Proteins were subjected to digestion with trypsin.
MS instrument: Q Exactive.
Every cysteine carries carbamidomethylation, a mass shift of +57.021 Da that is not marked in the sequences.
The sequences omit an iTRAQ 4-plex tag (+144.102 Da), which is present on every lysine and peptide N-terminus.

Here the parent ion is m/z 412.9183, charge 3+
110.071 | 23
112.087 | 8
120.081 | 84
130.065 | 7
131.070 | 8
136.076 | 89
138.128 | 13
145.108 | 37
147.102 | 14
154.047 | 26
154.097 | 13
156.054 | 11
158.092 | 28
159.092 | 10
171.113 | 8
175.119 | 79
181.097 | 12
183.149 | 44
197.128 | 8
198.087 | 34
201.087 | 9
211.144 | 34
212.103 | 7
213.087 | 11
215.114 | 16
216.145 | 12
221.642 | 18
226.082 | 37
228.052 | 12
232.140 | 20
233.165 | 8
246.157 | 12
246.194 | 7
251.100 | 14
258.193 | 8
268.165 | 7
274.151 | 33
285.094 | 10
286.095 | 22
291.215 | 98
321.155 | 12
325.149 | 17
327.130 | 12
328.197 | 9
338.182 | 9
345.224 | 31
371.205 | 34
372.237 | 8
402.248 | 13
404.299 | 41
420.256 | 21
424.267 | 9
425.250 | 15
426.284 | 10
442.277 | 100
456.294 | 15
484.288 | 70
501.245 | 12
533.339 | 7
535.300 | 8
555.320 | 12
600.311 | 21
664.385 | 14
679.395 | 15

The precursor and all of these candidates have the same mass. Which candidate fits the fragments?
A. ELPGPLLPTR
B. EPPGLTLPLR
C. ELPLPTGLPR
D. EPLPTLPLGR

EPLPTLPLGR, labeled D. Matched ions (b and y): 3 for A, 3 for B, 5 for C and 8 for D.

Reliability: confident, 99%
What each peak is: 112.087 immonium R-NH3; 145.108 intact tag; 158.092 y1-NH3; 175.119 y1; 215.114 y2-NH3; 221.642 y4++; 232.140 y2; 246.157 a1; 268.165 int PLG; 274.151 b1; 328.197 y3-NH3; 345.224 y3; 371.205 b2; 424.267 y4-H2O; 425.250 y4-NH3; 442.277 y4; 456.294 a3; 484.288 b3